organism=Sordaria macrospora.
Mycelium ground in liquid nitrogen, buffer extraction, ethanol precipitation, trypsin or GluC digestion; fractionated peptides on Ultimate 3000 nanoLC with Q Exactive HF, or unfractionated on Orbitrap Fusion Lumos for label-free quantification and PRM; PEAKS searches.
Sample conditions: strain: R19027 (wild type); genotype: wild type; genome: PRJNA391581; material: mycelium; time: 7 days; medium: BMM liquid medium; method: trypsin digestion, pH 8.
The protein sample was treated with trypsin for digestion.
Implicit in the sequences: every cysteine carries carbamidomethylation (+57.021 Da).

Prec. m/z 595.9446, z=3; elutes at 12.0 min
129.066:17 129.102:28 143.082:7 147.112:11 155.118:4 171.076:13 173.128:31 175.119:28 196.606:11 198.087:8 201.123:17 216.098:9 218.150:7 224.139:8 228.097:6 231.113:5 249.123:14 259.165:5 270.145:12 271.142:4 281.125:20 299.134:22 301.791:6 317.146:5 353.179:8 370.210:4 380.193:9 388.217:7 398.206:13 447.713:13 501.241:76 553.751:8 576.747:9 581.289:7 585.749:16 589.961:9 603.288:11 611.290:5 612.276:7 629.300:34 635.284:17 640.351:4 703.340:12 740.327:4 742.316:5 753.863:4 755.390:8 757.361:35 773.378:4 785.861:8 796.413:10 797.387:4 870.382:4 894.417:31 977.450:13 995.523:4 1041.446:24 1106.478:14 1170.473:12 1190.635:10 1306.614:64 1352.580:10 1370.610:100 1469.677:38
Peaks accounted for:
y1 +R: 175.119
y4 +PND: 501.241
y5 +Q: 629.300
y6 +Q: 757.361
y7 +H: 894.417
y7++: 447.713
y8 +M(+15.99): 1041.446
y9++ +E: 585.749
y10++ +V: 635.284
y11 +T: 1370.610
y12 +V: 1469.677
y13++ +T: 785.861
b2 +AG: 129.066
b3 +S: 216.098
b4 +T: 317.146
y5-H2O: 611.290
y5-NH3: 612.276
y6-NH3: 740.327
y8-CH4SO: 977.450
y9-CH4SO++: 553.751
y9-H2O++: 576.747
y10-CH4SO++: 603.288
y11-CH4SO: 1306.614
y13-CH4SO++: 753.863
b3-H2O: 198.087
b4-H2O: 299.134
b5-H2O: 398.206
internal TV-CO: 173.128
internal TV: 201.123
ID: AGSTVTVEM(+15.99)HQQPNDR, probability 99%
Theoretical neutral mass: 1784.8112 Da
Matched intensity: 69%
Bond coverage: 12 of 15
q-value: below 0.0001
Source protein: lytic cellulose monooxygenase (C4-dehydrogenating) (SMACR_04518, A0A8S8ZR64)
Observed mass: 1784.812 Da
Order taken from the database: A1-G2, P13-D15